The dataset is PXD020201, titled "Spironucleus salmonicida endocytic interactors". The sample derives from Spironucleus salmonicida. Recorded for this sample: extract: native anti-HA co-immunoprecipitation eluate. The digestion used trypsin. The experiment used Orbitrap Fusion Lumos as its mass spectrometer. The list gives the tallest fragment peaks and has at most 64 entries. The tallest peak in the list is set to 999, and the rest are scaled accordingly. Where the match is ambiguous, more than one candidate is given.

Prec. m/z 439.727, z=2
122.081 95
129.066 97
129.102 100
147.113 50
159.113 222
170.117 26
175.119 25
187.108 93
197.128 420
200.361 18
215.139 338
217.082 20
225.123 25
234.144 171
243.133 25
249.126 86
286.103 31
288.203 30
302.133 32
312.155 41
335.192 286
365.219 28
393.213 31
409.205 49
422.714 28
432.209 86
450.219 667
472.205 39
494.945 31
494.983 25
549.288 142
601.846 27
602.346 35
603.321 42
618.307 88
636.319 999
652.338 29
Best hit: EISVDTSK (0.99)
PTMs: none; Calculated monoisotopic mass: 877.4393 Da; Share of listed intensity explained: 74%; Backbone bonds with an ion: 6 of 7; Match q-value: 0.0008; Order taken from the database: E1-I2
Marked peaks:
122.081 95 unassigned
129.066 97 unassigned
129.102 100 y1-18
147.113 50 y1
159.113 222 int(SV-28)
170.117 26 unassigned
175.119 25 unassigned
187.108 93 int(SV)
197.128 420 unassigned
200.361 18 unassigned
215.139 338 a2
217.082 20 int(DT)
225.123 25 b2-18
234.144 171 y2
243.133 25 b2
249.126 86 unassigned
286.103 31 unassigned
288.203 30 unassigned
302.133 32 int(SVD)
312.155 41 b3-18
335.192 286 y3
365.219 28 unassigned
393.213 31 unassigned
409.205 49 unassigned
422.714 28 unassigned
432.209 86 y4-18
450.219 667 y4
472.205 39 unassigned
494.945 31 unassigned
494.983 25 unassigned
549.288 142 y5
601.846 27 unassigned
602.346 35 unassigned
603.321 42 unassigned
618.307 88 y6-18
636.319 999 y6
652.338 29 unassigned